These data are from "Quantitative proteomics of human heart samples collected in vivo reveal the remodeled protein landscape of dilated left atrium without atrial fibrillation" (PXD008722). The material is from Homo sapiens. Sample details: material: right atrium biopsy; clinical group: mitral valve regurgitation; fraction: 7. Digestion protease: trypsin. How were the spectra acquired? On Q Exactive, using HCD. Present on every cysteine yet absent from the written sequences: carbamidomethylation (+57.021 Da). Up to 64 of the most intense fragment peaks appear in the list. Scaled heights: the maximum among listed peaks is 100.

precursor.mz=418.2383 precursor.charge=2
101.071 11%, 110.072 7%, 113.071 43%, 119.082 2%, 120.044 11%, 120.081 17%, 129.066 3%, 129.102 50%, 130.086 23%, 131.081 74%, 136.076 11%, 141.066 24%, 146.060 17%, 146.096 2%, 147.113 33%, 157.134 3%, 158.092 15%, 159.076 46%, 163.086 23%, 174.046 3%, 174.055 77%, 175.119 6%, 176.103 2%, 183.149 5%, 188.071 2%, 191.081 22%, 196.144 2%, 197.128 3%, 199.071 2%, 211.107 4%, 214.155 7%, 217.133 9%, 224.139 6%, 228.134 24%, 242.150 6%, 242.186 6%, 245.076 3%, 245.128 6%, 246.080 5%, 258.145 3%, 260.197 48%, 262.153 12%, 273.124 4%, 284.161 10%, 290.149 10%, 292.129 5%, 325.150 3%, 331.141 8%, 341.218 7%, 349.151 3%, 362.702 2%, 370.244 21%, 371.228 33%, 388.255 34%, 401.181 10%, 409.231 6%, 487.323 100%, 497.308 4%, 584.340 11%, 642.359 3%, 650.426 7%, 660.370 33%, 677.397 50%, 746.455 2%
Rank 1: GTW[Trp->Kynurenin]VQLK
ID confidence: strong, 90%
PTMs: oxidation to kynurenine on W3
Precursor error: +2.5 ppm
Explained intensity: 64%
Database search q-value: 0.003
Source protein: Large ribosomal subunit protein eL21 (RPL21, P46778)
Species: Homo sapiens
Order taken from the database: G1-T2
Fragment assignments: imm Q = 101.071; y1-H2O = 129.102; y1-NH3 = 130.086; a2 = 131.081; b2-H2O = 141.066; y1 = 147.113; b2 = 159.076; internal QL-CO = 214.155; internal VQ = 228.134; internal QL = 242.150; y2-H2O = 242.186; y2 = 260.197; internal W[Trp->Kynurenin]V-CO = 262.153; internal W[Trp->Kynurenin]V = 290.149; internal TW[Trp->Kynurenin] = 292.129; b3-H2O = 331.141; internal VQL = 341.218; b3 = 349.151; y3-H2O = 370.244; y3-NH3 = 371.228; y3 = 388.255; parent-H2O^2 = 409.231; y4 = 487.323; y5-NH3 = 660.370; y5 = 677.397